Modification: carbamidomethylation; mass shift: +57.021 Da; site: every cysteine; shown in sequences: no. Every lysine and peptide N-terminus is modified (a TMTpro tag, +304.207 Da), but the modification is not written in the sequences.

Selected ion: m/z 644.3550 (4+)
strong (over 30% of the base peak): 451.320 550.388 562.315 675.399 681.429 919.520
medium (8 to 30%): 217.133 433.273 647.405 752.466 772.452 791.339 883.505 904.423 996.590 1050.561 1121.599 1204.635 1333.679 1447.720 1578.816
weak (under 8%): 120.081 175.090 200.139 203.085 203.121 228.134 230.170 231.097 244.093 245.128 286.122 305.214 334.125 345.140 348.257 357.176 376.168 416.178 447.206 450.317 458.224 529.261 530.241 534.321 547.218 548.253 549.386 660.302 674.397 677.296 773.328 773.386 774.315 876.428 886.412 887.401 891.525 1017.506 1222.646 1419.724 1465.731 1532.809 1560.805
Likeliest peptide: QELPFMATENIIMAMVK
Confidence: 99%
Modifications: only the fixed ones | Molecular formula: C103[13C]14H194N22[15N]4O31S3 | Calculated mass: 2573.3917 Da | Error: -0.3 ppm | Matched intensity: 88% | Protein match: Adenylosuccinate lyase (Adsl, A6HSY1) | Protein's organism: Rattus norvegicus | Neutral mass: 2573.391 Da | Order taken from the database: E9-N10
Assignments: 451.320 (y1+), 550.388 (y2+), 681.429 (y3+), 752.466 (y4+), 883.505 (y5+), 996.590 (y6+), 433.273 (b1+), 562.315 (b2+), 675.399 (b3+), 772.452 (b4+), 919.520 (b5+), 1050.561 (b6+), 1121.599 (b7+), 1222.646 (b8+), 1465.731 (b10+), 1578.816 (b11+), 1204.635 (b8-H2O+), 1333.679 (b9-H2O+), 1447.720 (b10-H2O+), 1560.805 (b11-H2O+), 534.321 (a2+), 647.405 (a3+), 891.525 (a5+), 175.090 (int MA-CO), 200.139 (int NI-CO), 203.085 (int MA), 217.133 (int PF-CO), 228.134 (int NI), 231.097 (int TE), 244.093 (int EN), 245.128 (int PF), 334.125 (int MAM), 345.140 (int TEN), 357.176 (int ENI), 376.168 (int PFM), 416.178 (int ATEN), 447.206 (int PFMA), 458.224 (int TENI), 548.253 (int PFMAT), 677.296 (int PFMATE), 120.081 (F immonium), 305.214 (cleaved tag)

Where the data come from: Source organism: Rattus norvegicus. Sample details: material: hippocampus; time: young adult (8 weeks old at start); tmt mix: ethanol gavage and water gavage rats; fraction: 14. Proteins were subjected to digestion with trypsin. Mass spectrometer: Q Exactive HF.